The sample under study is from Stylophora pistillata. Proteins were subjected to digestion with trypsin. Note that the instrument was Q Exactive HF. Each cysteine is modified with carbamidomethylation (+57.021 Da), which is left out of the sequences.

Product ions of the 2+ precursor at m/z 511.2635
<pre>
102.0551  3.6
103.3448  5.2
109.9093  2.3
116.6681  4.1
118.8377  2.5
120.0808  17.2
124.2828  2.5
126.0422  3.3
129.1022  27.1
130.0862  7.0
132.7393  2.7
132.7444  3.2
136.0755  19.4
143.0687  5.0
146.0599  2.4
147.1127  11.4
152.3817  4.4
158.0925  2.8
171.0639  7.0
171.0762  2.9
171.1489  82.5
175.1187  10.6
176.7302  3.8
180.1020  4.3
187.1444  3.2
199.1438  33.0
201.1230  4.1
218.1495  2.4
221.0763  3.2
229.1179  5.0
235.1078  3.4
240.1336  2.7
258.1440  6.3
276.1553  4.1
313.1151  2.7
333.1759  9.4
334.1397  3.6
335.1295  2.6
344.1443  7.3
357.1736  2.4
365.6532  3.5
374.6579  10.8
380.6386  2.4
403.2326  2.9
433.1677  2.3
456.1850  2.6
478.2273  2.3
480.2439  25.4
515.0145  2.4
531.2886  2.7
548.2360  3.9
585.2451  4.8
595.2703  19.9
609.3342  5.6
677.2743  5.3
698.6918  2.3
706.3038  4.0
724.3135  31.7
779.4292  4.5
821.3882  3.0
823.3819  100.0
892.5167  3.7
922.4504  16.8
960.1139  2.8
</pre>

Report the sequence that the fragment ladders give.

The precursor m/z of 511.2635 at charge 2+ translates to a neutral mass of 1020.512 Da.

y ions read from the C-terminal end; the starting point is water plus a proton (19.018):
y1 147.1127: +128.0949 = K
y2 276.1553: +129.0426 = E
y3 333.1759: +57.0206 = G
y4 480.2439: +147.0680 = F
y5 595.2703: +115.0264 = D
y6 724.3135: +129.0432 = E
y7 823.3819: +99.0684 = V
y8 922.4504: +99.0685 = V
End of the y ladder to MH+: 99.07 = V

Assigned peptide VVVEDFGEK, theoretical mass 1020.513 Da.

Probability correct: 0.99
Assigned peaks:
mz,ion
147.1127,y1
276.1553,y2
333.1759,y3
480.2439,y4
595.2703,y5
724.3135,y6
823.3819,y7
922.4504,y8
199.1438,b2
129.1022,y1-H2O
130.0862,y1-NH3
258.1440,y2-H2O
706.3038,y6-H2O
171.1489,a2
201.1230,VE-CO internal
229.1179,VE internal
334.1397,FGE internal
344.1443,VED internal
102.0551,imm. E
120.0808,imm. F